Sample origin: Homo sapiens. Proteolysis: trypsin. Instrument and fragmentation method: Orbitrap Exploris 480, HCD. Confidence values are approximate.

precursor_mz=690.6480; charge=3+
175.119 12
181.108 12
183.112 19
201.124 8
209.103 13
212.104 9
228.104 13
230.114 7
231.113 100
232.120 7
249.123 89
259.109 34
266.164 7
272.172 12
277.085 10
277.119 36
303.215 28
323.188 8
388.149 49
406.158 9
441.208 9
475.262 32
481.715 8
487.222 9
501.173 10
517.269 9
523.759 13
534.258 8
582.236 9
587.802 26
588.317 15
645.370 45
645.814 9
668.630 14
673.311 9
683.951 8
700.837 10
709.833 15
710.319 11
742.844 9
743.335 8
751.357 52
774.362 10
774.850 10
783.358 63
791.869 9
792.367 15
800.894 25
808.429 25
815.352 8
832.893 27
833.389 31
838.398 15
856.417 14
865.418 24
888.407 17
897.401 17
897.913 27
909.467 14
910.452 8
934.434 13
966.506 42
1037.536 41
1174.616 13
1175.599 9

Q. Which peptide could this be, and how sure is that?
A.
1) EFEVM(+15.99)EDHAGTYGLGDRK [very strong, 99%]

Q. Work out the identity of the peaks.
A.
a2: 249.123
y14++: 783.358
y14-CH4SO++: 751.357
b3-H2O: 388.149
y6: 645.370
y9: 966.506
y10: 1037.536
b2: 277.119
b2-H2O: 259.109
y4: 475.262
y15++ isotope: 833.389
y2: 303.215
y15++: 832.893
y11++: 587.802
y15-CH4SO++: 800.894
y7: 808.429
y16++: 897.401
y16-H2O++: 888.407
y13++: 709.833
y8: 909.467
internal-HA: 209.103
y11: 1174.616
internal-HA-CO: 181.108
internal-M(+15.99)E: 277.085
y14-H2O++: 774.362
y14-NH3++: 774.850
y13-H2O++: 700.837
b3: 406.158
b4-H2O: 487.222
internal-AGT-H2O: 212.104
y6++: 323.188
internal-AGT: 230.114